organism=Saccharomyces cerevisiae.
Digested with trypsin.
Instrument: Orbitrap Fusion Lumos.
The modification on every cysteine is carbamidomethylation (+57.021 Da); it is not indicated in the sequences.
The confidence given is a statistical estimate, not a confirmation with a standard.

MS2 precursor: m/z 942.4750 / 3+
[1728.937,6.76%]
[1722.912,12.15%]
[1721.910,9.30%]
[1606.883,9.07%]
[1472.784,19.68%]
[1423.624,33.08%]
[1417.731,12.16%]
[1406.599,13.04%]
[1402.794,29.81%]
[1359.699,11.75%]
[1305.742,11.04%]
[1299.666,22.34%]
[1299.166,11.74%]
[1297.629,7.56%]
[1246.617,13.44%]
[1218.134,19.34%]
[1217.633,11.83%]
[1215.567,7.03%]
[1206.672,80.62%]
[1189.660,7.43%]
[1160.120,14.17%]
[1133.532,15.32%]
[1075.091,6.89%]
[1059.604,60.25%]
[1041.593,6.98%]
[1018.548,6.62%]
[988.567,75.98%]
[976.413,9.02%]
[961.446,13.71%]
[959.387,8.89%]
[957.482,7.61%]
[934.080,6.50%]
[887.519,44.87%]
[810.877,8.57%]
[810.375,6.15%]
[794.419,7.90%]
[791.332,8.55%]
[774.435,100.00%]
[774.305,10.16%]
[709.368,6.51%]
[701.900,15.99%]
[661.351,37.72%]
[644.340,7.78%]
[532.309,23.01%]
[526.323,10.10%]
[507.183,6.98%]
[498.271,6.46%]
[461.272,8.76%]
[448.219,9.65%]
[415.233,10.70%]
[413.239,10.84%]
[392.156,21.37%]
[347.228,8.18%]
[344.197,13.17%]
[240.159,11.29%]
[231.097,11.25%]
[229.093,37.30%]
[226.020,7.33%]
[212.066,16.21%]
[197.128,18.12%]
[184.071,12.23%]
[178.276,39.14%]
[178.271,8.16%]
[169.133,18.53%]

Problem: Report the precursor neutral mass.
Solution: 2824.403 Da, i.e. (m/z − 1.00728) × 3.

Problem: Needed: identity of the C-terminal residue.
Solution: K, lysine.

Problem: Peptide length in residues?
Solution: 26 residues.

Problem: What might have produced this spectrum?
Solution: NNYDGNLNAKN(deam)GFPVFATIIEANSIK - 98%

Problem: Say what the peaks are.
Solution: 347.228 y3, 461.272 y4, 532.309 y5, 661.351 y6, 774.435 y7, 887.519 y8, 988.567 y9, 1059.604 y10, 1206.672 y11, 1305.742 y12, 1402.794 y13, 701.900 y13++, 1606.883 y15, 1721.910 y16, 1160.120 y22++, 1217.633 y23++, 1299.166 y24++, 229.093 b2, 392.156 b3, 507.183 b4, 791.332 b7, 976.413 b9, 1423.624 b13, 810.375 b15++, 1041.593 y10-H2O, 212.066 b2-NH3, 774.305 b7-NH3, 959.387 b9-NH3, 1406.599 b13-NH3, 961.446 b18-NH3++, 169.133 int(PV-CO), 197.128 int(PV), 344.197 int(FPV), 415.233 int(PVFA), 448.219 int(KN(deam)GF), 810.877 b15++ 13C, 1218.134 y23++ 13C, 1299.666 y24++ 13C, 1722.912 y16 13C